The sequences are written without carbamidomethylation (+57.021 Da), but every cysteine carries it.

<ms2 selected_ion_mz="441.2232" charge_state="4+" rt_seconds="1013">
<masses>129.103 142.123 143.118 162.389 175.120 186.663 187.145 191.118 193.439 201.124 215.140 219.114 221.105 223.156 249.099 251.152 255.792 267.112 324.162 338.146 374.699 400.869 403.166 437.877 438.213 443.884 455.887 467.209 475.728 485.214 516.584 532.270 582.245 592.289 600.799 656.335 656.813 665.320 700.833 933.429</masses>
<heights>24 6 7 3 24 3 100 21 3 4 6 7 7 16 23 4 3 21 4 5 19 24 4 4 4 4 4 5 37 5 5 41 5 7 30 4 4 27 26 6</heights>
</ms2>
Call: TIFAEHISDECKRR (medium); or TIFAEHLSDECKRR (very low)
Marked peaks, assuming the first: y1 175.120, a2 187.145, int FA-CO 191.118, int IS 201.124, b2 215.140, int FA 219.114, int HI-CO 223.156, int HI 251.152, int AEH 338.146, y5++ 374.699, y9+++ 400.869, y10+++ 443.884, y7-NH3++ 467.209, y7++ 475.728, int FAEH 485.214, y12+++ 516.584, y8++ 532.270, y9-NH3++ 592.289, y9++ 600.799, y10-NH3++ 656.813, y10++ 665.320, y11++ 700.833, y7-NH3 933.429

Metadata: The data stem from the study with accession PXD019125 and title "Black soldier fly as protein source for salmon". Source organism: Salmo salar. Conditions of this sample: material: skin mucus; time: 7 weeks of feeding. The proteins were cleaved with trypsin. Fragment spectra were generated by HCD and measured on Q Exactive.